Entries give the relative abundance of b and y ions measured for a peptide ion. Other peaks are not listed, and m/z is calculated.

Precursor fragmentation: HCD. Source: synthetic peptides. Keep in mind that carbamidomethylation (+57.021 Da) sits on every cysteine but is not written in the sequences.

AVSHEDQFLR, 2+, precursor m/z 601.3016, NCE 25
1031.490 / 20 "y8";
807.400 / 20 "y6";
678.357 / 10 "y5";
516.249 / 100 "y8++";
472.733 / 40 "y7++"

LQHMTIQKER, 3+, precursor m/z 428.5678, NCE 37
905.487 / 24 "y7";
774.447 / 28 "y6";
673.399 / 13 "y5";
611.297 / 7 "b5";
560.315 / 22 "y4";
510.249 / 6 "b4";
432.257 / 28 "y3";
379.209 / 18 "b3";
304.162 / 16 "y2";
242.150 / 7 "b2";
175.119 / 100 "y1"

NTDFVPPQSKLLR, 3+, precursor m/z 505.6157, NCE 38
938.578 / 46 "y8";
841.525 / 43 "y7";
744.473 / 15 "y6";
616.414 / 19 "y5";
529.382 / 5 "y4";
469.793 / 100 "y8++";
421.266 / 55 "y7++";
401.287 / 6 "y3";
372.740 / 3 "y6++";
331.125 / 4 "b3";
288.203 / 2 "y2";
216.098 / 15 "b2";
175.119 / 9 "y1"

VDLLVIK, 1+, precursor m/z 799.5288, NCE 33
700.460 / 3 "y6";
653.423 / 4 "b6";
585.433 / 22 "y5";
540.339 / 41 "b5";
472.349 / 10 "y4";
441.271 / 100 "b4";
359.265 / 25 "y3";
328.187 / 96 "b3";
260.197 / 24 "y2";
215.103 / 6 "b2";
147.113 / 12 "y1"

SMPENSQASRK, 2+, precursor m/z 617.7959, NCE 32
1016.512 / 30 "y9";
919.459 / 7 "y8";
790.417 / 15 "y7";
676.374 / 5 "y6";
589.342 / 3 "y5";
574.280 / 4 "y10++";
508.760 / 100 "y9++";
461.283 / 4 "y4";
460.233 / 2 "y8++";
395.712 / 3 "y7++";
390.246 / 2 "y3";
219.080 / 5 "b2";
147.113 / 4 "y1"

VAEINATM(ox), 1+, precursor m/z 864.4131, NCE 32
598.320 / 23 "b6";
565.265 / 10 "y5";
527.282 / 9 "b5";
452.181 / 24 "y4";
413.239 / 14 "b4";
338.138 / 18 "y3";
300.155 / 100 "b3";
267.101 / 87 "y2";
171.113 / 56 "b2";
166.053 / 50 "y1"

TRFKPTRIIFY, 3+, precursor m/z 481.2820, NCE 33
909.519 / 13 "y7";
812.466 / 8 "y6";
630.882 / 86 "b10++";
557.348 / 100 "b9++";
533.319 / 15 "b4";
500.806 / 39 "b8++";
455.263 / 3 "y7++";
444.264 / 45 "b7++";
405.224 / 4 "b3";
329.150 / 17 "y2";
258.156 / 9 "b2";
182.081 / 74 "y1"

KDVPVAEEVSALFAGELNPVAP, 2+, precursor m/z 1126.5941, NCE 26
1456.768 / 18 "b14";
1385.731 / 14 "b13";
1238.663 / 38 "b12";
1125.579 / 21 "b11";
1069.062 / 22 "b21++";
1054.542 / 18 "b10";
1033.544 / 13 "b20++";
1014.525 / 12 "y10";
984.010 / 39 "b19++";
967.509 / 42 "b9";
935.483 / 43 "b18++";
878.462 / 24 "b17++";
868.441 / 17 "b8";
867.457 / 9 "y9";
821.920 / 45 "b16++";
796.420 / 7 "y8";
757.398 / 17 "b15++";
739.398 / 21 "y7";
693.369 / 12 "b13++";
539.319 / 20 "b5";
497.272 / 10 "y5";
383.229 / 100 "y4";
343.198 / 30 "b3";
286.176 / 31 "y3";
187.108 / 39 "y2";
116.071 / 6 "y1"

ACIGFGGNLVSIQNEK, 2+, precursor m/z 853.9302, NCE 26
1475.785 / 14 "y14";
1362.701 / 65 "y13";
1305.680 / 30 "y12";
1189.603 / 3 "b12";
1158.611 / 93 "y11";
1101.590 / 28 "y10";
1076.519 / 1 "b11";
1044.568 / 12 "y9";
989.487 / 15 "b10";
930.525 / 18 "y8";
890.419 / 17 "b9";
817.441 / 45 "y7";
777.335 / 7 "b8";
738.396 / 42 "y14++";
718.373 / 100 "y6";
681.854 / 6 "y13++";
663.292 / 3 "b7";
653.344 / 6 "y12++";
631.341 / 16 "y5";
606.270 / 5 "b6";
549.249 / 16 "b5";
518.257 / 35 "y4";
402.181 / 23 "b4";
390.198 / 20 "y3";
345.159 / 21 "b3";
276.155 / 5 "y2";
232.075 / 81 "b2";
147.113 / 5 "y1"

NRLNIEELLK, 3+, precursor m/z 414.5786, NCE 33
631.366 / 27 "y5";
611.362 / 23 "b5";
502.324 / 32 "y4";
498.278 / 100 "b4";
384.235 / 17 "b3";
373.281 / 13 "y3";
271.151 / 23 "b2";
260.197 / 39 "y2";
187.144 / 70 "y3++";
147.113 / 58 "y1"

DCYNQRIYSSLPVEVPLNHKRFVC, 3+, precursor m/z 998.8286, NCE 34
1400.626 / 21 "b11";
1398.731 / 6 "y11";
1287.542 / 13 "b10";
1278.679 / 1 "y21++";
1269.688 / 8 "y10";
1200.510 / 4 "b9";
1170.620 / 100 "y9";
1113.478 / 6 "b8";
1073.567 / 9 "y8";
960.483 / 15 "y7";
950.415 / 13 "b7";
846.440 / 15 "y6";
837.331 / 9 "b6";
797.930 / 15 "y13++";
749.343 / 4 "b12++";
709.381 / 17 "y5";
700.817 / 4 "b11++";
699.869 / 4 "y11++";
681.230 / 3 "b5";
644.275 / 8 "b10++";
635.348 / 12 "y10++";
600.759 / 7 "b9++";
585.814 / 82 "y9++";
581.286 / 16 "y4";
557.243 / 12 "b8++";
553.171 / 2 "b4";
537.287 / 5 "y8++";
480.745 / 13 "y7++";
475.711 / 9 "b7++";
439.128 / 3 "b3";
423.724 / 6 "y6++";
419.169 / 8 "b6++";
278.117 / 3 "y2";
276.065 / 20 "b2";
179.048 / 13 "y1"

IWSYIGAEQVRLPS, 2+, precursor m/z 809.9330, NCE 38
1319.695 / 54 "y12";
1232.663 / 23 "y11";
1069.600 / 43 "y10";
956.516 / 100 "y9";
899.495 / 13 "y8";
828.457 / 14 "y7";
699.415 / 17 "y6";
663.350 / 4 "b5";
571.356 / 8 "y5";
472.288 / 15 "y4";
387.203 / 20 "b3";
300.171 / 38 "b2";
203.103 / 31 "y2";
106.050 / 2 "y1"